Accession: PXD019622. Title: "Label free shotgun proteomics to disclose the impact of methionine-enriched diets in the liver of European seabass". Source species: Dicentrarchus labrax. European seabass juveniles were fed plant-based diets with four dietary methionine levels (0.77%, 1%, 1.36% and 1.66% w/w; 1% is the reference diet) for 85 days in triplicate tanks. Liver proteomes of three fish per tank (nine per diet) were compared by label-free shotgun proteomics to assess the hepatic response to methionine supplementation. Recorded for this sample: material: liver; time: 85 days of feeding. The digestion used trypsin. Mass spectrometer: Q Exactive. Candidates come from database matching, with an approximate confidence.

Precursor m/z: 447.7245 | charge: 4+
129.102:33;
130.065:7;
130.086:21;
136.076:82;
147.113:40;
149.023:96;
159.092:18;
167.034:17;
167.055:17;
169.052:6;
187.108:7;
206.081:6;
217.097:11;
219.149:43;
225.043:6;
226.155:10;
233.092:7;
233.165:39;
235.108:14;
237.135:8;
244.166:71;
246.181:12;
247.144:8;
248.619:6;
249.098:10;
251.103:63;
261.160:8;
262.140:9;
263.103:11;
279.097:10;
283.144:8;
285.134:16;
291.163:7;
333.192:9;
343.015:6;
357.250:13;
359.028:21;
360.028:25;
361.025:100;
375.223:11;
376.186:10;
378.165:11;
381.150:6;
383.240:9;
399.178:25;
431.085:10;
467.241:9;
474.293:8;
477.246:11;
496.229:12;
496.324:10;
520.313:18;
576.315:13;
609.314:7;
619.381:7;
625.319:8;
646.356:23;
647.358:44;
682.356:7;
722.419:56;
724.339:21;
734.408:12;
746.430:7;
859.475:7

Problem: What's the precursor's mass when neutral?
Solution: M = (m/z − 1.00728) × 4 = 1786.869 Da.

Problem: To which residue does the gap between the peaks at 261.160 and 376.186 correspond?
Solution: A residue mass of 115.027, that of aspartate (D), matches the observed gap of 115.026.

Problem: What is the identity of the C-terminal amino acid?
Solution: Lysine, symbol K.

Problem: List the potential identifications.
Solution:
  LFDYFDQHPELHVK (99%)

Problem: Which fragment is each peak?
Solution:
y1-H2O 129.102
y1-NH3 130.086
imm Y 136.076
y1 147.113
a2 233.165
y2 246.181
b2 261.160
b3 376.186
int. DQH 381.150
y3 383.240
int. HPEL 477.246
y4 496.324
int. PELHV 576.315
y10++ 625.319
y6 722.419
y7 859.475

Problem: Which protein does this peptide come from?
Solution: Alpha-mannosidase (man2a1, A0A8P4K163), residues 436 to 449.

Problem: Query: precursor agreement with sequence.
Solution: Referenced to the computed m/z of 447.7242, the error is +0.6 ppm.

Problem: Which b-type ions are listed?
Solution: b2 and b3.